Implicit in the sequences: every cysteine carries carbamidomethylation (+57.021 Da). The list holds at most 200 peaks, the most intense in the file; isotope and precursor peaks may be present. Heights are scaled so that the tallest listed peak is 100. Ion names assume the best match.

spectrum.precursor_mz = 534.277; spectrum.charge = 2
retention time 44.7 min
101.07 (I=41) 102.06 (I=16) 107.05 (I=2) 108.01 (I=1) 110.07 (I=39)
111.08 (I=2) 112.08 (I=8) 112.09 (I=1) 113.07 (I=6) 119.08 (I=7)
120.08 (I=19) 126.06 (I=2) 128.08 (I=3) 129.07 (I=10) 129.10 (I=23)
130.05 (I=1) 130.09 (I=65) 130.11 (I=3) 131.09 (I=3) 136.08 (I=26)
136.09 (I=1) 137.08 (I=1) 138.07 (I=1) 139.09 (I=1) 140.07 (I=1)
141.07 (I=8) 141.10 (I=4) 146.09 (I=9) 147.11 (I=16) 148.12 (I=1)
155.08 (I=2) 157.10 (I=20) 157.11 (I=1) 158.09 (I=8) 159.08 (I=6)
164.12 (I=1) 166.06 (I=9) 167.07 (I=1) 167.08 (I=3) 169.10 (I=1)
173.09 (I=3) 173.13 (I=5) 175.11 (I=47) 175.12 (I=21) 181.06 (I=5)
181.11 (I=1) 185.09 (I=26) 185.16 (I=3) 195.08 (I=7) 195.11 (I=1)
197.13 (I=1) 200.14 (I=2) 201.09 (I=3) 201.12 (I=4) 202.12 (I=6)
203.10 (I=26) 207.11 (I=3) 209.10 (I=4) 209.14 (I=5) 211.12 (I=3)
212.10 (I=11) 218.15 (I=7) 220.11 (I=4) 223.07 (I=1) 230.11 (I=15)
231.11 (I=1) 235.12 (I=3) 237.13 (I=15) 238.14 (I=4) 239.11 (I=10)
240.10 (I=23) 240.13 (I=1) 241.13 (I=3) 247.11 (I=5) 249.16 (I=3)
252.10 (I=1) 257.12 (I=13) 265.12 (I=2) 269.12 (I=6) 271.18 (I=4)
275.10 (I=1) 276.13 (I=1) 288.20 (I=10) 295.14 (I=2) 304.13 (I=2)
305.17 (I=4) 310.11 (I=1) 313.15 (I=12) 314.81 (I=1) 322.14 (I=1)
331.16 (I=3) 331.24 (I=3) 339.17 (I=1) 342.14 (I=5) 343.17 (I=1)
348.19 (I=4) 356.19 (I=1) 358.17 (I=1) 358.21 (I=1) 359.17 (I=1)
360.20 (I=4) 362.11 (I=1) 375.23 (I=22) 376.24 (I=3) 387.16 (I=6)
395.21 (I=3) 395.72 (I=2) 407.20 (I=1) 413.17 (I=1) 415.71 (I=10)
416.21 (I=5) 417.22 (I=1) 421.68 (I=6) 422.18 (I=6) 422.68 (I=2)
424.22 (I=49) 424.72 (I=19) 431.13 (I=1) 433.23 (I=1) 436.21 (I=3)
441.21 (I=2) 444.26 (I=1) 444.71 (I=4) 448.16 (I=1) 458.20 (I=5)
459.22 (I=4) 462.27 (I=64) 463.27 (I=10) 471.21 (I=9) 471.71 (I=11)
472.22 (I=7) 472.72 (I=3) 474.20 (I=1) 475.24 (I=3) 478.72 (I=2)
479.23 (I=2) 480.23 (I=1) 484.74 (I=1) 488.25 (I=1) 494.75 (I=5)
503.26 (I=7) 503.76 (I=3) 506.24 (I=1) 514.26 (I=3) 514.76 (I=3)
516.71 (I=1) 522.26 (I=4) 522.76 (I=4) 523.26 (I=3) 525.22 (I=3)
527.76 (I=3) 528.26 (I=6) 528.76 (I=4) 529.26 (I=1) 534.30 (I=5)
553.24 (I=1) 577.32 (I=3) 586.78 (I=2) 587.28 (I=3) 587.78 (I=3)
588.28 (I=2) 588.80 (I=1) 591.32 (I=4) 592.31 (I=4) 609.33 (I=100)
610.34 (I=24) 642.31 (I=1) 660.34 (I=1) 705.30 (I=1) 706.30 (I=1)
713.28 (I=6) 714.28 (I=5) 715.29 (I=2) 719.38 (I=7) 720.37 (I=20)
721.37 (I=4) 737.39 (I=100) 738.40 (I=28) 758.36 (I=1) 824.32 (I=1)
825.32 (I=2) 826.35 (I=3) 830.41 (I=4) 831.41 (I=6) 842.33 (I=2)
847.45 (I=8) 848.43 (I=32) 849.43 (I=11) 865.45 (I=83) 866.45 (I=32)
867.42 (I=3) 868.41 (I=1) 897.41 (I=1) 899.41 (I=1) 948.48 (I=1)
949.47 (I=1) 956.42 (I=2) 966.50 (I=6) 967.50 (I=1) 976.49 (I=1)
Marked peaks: immonium Q 101.07 | immonium R-NH3 112.09 | immonium F 120.08 | y1-H2O 157.11 | y1-NH3 158.09 | internal SL-CO 173.13 | a2 175.11 | y1 175.12 | b2-H2O 185.09 | internal SL 201.12 | internal TQ-CO 202.12 | b2 203.10 | internal TQ-H2O 212.10 | internal TQ 230.11 | internal TQ+i 231.11 | internal QQ 257.12 | y2-NH3 271.18 | internal QF 276.13 | y2 288.20 | internal FSS-H2O 304.13 | y5^2 305.17 | b3-H2O 313.15 | internal FSS 322.14 | b3 331.16 | internal TQQ 358.17 | y3-NH3 358.21 | y6-H2O^2 360.20 | y3 375.23 | y3+i 376.24 | y7-H2O^2 424.22 | y7-H2O^2+i 424.72 | y7^2 433.23 | b4-H2O 441.21 | y4-H2O 444.26 | b4 459.22 | y4 462.27 | y4+i 463.27 | y8-NH3^2 475.24 | y5-H2O 591.32 | y5-NH3 592.31 | y5 609.33 | y5+i 610.34 | y6-H2O 719.38 | y6-NH3 720.37 | y6-NH3+i 721.37 | y6 737.39 | y6+i 738.40 | y7-H2O 847.45 | y7-NH3 848.43 | y7-NH3+i 849.43 | y7 865.45 | y7+i 866.45 | y8-H2O 948.48 | y8-NH3 949.47 | y8 966.50 | y8+i 967.50
Hits:
1. TTQQFSSLR	99%
Calculated mass: 1066.5407 Da
Share of listed intensity explained: 58%
Bonds covered: 8 of 8
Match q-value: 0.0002
Precursor neutral mass: 1066.539 Da
Residues whose order the peaks leave open: none

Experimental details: This one is from Aedes aegypti aegypti. Recorded for this sample: material: eggshell from mature ovarian follicles; extract: 6 M guanidine hydrochloride extraction, gel band; time: 4 days after blood meal. Enzyme: trypsin. Recorded on Q Exactive Plus.